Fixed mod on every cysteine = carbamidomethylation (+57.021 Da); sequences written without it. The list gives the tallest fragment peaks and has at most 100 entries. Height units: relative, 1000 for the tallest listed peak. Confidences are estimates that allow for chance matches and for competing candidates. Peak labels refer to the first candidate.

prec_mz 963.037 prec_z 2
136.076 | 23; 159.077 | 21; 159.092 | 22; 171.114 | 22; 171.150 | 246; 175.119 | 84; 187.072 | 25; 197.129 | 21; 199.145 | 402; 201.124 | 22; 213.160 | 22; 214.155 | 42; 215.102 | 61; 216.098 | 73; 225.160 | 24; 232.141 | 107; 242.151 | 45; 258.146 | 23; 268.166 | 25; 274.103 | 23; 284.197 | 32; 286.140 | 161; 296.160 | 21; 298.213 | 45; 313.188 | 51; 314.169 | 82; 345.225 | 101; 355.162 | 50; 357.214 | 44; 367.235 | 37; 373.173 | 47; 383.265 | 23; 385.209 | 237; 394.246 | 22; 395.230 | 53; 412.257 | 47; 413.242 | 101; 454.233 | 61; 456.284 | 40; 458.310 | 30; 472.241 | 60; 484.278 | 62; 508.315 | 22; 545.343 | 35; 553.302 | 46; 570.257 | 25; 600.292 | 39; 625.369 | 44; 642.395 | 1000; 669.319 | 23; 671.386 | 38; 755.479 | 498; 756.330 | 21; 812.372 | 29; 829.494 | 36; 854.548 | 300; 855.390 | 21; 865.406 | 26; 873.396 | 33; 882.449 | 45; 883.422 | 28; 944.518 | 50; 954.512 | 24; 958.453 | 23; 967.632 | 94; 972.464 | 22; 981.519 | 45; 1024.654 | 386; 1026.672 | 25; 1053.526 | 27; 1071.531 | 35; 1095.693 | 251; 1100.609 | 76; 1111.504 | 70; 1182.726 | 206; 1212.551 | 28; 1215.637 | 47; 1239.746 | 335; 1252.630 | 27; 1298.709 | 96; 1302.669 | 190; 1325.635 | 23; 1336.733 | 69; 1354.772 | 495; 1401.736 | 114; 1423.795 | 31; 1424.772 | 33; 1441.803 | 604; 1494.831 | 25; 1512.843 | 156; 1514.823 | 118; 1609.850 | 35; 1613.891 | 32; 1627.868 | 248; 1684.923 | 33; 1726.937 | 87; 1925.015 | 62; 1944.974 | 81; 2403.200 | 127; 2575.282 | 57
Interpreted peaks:
internal-AS: 159.077
internal-GL: 171.114
a2: 171.150
y1: 175.119
internal-DA: 187.072
b2: 199.145
internal-SL: 201.124
internal-LV: 213.160
internal-VD: 215.102
internal-GSA: 216.098
y2: 232.141
internal-AGL: 242.151
internal-DAS: 274.103
internal-LLG: 284.197
internal-VDA: 286.140
b3: 298.213
y3: 345.225
internal-VDAS: 373.173
internal-GLVL: 383.265
internal-VVDA: 385.209
b4-H2O: 395.230
b4: 413.242
a5: 456.284
y4: 458.310
b5: 484.278
y5: 545.343
b6-H2O: 553.302
y6-NH3: 625.369
y6: 642.395
y7: 755.479
y8: 854.548
b10-H2O: 883.422
b11: 958.453
y9: 967.632
y10: 1024.654
b12-H2O: 1053.526
b12: 1071.531
y11: 1095.693
y12: 1182.726
y13: 1239.746
y14: 1354.772
y15-H2O: 1423.795
y15-NH3: 1424.772
y15: 1441.803
y16-H2O: 1494.831
y16: 1512.843
y17-H2O: 1609.850
y17: 1627.868
y18: 1726.937
Possible identities:
1. VVVDASN[+0.9840]GSAGLVLPSLLGR, confident
Molecular formula: C84H145N23O28
Matched intensity: 75%
Backbone bonds with an ion: 18 of 19
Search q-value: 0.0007
Protein: D-glycero-alpha-D-manno-heptose 1-phosphate guanylyltransferase (hddC2, A0ABY3ZGF4)
Position in protein: 553-572

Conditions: The sample comes from Streptomyces rimosus subsp. rimosus. The sample: material: cells. Cleaved with trypsin. Spectrometer: Q Exactive HF. Peaks come from MaxQuant's processed lists, in which most multiply charged fragments are given as 1+.